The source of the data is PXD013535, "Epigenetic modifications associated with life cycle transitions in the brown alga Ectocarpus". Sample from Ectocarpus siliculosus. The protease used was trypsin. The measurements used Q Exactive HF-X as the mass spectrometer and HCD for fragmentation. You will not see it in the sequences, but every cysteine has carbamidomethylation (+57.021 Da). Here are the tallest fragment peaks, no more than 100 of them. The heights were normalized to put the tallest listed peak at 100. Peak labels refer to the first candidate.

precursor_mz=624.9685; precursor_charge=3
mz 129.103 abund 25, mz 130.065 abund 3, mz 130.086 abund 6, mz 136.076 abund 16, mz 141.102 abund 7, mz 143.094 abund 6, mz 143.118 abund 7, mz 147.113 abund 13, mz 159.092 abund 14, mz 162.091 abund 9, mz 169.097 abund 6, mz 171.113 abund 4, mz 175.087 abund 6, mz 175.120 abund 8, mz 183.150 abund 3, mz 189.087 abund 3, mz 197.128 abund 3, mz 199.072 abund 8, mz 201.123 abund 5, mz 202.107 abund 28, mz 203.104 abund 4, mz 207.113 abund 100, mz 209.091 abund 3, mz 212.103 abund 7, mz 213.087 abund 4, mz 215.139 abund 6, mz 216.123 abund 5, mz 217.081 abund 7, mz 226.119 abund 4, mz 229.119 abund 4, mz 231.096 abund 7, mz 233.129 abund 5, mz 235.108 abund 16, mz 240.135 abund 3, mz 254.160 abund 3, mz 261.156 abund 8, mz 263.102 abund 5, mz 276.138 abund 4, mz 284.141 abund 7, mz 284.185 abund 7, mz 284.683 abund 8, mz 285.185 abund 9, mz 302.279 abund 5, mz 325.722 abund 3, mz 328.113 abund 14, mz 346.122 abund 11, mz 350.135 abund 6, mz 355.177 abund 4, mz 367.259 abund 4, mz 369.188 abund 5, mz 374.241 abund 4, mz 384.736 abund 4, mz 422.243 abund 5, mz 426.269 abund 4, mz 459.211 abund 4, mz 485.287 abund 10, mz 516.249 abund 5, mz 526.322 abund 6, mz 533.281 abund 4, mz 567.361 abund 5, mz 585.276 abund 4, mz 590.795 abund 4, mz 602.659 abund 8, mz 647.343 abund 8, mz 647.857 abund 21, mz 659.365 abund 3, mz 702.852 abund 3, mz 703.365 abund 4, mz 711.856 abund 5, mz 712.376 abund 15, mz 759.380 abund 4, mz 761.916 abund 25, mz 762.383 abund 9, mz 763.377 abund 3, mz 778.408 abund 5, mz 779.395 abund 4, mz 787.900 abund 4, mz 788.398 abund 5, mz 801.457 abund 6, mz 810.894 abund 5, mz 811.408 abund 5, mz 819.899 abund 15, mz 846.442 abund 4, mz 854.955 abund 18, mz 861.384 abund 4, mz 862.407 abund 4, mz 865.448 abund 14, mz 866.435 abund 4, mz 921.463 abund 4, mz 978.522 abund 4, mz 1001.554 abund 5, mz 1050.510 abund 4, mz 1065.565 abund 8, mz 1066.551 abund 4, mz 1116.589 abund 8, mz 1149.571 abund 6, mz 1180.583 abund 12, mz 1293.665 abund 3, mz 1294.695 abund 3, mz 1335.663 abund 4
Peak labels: 147.113 is y1 +K; 422.243 is y3 +M(ox)K; 778.408 is y6 +NEI; 865.448 is y7 +S; 978.522 is y8 +L; 1065.565 is y9 +S; 533.281 is y9(2+); 1180.583 is y10 +D; 590.795 is y10(2+); 1293.665 is y11 +I; 647.343 is y11(2+); 711.856 is y12(2+) +E; 762.383 is y13(2+) +T; 819.899 is y14(2+) +D; 235.108 is b2 +SF; 350.135 is b3 +D; 129.103 is y1-H2O; 130.086 is y1-NH3; 1001.554 is y9-CH4SO; 1116.589 is y10-CH4SO; 702.852 is y12-H2O(2+); 787.900 is y14-CH4SO(2+); 810.894 is y14-H2O(2+); 207.113 is a2; 328.113 is int. DTE-H2O; 346.122 is int. DTE; 459.211 is int. DTEI; 788.398 is y14-CH4SO(2+)+i
Top hit: SFDTEIDSLSNEIM(ox)KK - 0.99
Chemical formula: C79H129N19O31S
Monoisotopic mass: 1871.8823 Da
Precursor mass error: +0.8 ppm
Bonds covered: 11 of 15
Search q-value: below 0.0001
Taxon: Ectocarpus siliculosus
Observed mass: 1871.884 Da